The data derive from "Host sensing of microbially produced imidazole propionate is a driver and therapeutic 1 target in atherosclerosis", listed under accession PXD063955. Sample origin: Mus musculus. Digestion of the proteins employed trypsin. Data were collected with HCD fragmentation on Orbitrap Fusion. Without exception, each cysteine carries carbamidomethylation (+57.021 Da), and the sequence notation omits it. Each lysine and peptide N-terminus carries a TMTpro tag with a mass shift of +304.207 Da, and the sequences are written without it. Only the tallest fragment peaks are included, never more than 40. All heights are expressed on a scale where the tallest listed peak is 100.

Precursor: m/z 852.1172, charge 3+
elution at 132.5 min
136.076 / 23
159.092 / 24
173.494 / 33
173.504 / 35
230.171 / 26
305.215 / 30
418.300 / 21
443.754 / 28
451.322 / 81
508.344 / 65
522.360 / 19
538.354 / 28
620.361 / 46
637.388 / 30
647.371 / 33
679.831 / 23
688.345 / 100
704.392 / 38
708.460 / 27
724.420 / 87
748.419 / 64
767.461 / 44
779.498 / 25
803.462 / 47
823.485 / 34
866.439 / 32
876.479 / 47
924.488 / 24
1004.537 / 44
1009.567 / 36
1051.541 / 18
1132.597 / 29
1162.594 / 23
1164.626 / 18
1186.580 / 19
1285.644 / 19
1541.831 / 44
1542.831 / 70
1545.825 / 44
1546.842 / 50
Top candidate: DSIQQQQNEAVWVSEGK, very strong
Molecular formula: C98[13C]14H178N26[15N]4O37; Calculated mass: 2553.3320 Da; Bond coverage: 11 of 16; Residues the ladder does not order: D1-I3, N8-V11
Ions assigned:
immonium W	159.092
tag ion	305.215
y1	451.322
y2	508.344
b3	620.361
y3	637.388
y4	724.420
b4	748.419
y5	823.485
b5	876.479
b6	1004.537
y6	1009.567
b7	1132.597